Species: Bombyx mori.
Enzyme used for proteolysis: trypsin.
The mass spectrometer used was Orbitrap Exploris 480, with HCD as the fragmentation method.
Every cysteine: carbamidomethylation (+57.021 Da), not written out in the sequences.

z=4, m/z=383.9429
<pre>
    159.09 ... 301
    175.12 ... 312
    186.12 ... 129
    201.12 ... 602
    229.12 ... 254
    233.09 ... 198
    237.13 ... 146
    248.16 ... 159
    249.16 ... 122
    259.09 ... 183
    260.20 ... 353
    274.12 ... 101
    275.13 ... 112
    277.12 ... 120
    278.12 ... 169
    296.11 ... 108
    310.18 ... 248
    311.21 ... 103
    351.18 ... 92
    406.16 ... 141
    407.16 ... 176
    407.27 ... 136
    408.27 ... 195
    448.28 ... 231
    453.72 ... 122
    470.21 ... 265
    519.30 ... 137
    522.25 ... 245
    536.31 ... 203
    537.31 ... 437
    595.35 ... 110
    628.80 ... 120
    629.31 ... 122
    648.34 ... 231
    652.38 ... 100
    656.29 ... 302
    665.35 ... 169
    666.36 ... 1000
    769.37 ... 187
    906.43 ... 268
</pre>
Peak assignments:
W immonium	159.09
a2	249.16
y2	310.18
internal NVH	351.18
y6 2+	453.72
y3	470.21
y7 2+	522.25
y9 2+	628.80
y9 2+ M+1	629.31
y4	656.29
y5	769.37
y6	906.43
Peptide: LYNVHHIWCYK
Match probability: 99%
Chemical formula: C73H101N19O16S; Monoisotopic mass: 1531.7394 Da; Intensity explained: 27%; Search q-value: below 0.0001; Measured neutral mass: 1531.742 Da